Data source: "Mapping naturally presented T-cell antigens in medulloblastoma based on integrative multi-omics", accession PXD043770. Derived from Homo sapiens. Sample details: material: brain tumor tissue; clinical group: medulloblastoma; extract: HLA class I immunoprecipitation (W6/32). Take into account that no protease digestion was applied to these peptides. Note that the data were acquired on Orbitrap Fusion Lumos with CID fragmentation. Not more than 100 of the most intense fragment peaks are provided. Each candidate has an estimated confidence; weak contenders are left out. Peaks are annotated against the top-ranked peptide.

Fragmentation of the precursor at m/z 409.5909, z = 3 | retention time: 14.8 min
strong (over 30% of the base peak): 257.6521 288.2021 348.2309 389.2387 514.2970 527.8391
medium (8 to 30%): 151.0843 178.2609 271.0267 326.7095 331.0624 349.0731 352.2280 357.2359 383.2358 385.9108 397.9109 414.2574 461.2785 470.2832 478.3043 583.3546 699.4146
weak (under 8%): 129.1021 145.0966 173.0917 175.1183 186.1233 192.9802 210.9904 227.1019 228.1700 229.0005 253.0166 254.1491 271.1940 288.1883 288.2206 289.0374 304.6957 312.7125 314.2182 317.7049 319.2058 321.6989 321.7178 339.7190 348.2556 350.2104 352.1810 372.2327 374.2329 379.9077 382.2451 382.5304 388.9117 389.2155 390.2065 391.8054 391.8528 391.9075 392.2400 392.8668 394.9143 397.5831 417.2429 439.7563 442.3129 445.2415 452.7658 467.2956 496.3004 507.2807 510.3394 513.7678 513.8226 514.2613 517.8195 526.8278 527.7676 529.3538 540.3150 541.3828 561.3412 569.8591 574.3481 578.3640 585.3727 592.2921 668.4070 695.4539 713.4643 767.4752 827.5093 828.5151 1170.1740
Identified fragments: 175.12: y1; 288.20: y2; 417.24: y3; 514.30: y4; 257.65: y4^2; 321.70: y5^2; 699.41: y6; 350.21: y6^2; 827.51: y7; 414.26: y7^2; 478.30: y8^2; 319.21: y8^3; 527.84: y9^2; 352.23: y9^3; 578.36: y10^2; 385.91: y10^3; 173.09: b2; 585.37: b6; 713.46: b7; 357.24: b7^2; 470.28: b9^2; 526.83: b10^2; 254.15: b3-H2O; 382.25: b4-H2O; 510.34: b5-H2O; 695.45: b7-H2O; 348.23: b7-H2O^2; 461.28: b9-H2O^2; 517.82: b10-H2O^2; 145.10: a2; 186.12: int KG; 227.10: int PE; 228.17: int VK; 314.22: int KKG; 442.31: int KKGK
Sequence: ATVKKGKPELR
Match confidence: 0.99
Mods: none
Calculated mass: 1225.7507 Da
Share of listed intensity explained: 56%
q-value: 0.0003
From protein: Large ribosomal subunit protein uL14 (RPL23, P62829)
Location: 63-73
Neutral mass: 1225.751 Da